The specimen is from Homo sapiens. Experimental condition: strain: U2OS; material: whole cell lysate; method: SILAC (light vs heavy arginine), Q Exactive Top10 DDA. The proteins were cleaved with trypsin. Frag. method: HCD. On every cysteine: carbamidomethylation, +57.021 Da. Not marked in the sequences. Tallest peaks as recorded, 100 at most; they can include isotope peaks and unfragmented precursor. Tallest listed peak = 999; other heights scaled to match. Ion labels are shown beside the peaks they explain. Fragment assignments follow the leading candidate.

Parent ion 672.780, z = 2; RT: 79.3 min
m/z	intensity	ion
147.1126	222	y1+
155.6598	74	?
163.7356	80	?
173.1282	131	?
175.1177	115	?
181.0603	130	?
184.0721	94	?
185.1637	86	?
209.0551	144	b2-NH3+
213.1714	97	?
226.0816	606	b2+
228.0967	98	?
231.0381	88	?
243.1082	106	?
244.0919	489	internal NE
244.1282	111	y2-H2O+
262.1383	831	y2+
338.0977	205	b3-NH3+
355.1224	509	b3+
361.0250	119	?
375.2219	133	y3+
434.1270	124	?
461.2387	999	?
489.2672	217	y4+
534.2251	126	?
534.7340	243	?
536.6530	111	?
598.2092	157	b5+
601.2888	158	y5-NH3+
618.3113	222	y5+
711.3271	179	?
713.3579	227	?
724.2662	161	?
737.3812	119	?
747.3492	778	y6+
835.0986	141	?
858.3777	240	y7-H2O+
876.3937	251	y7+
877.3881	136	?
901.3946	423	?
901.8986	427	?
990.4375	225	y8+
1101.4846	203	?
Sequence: (pyro)-QNENEEENLDK (99%)
Modified residues: cyclisation to pyroglutamate on the N-terminus; Formula: C53H81N15O26; From protein: ATP-dependent RNA helicase DDX24 (DDX24, Q9GZR7); Position in protein: 353-363; Order not shown by the fragments: Q1-N2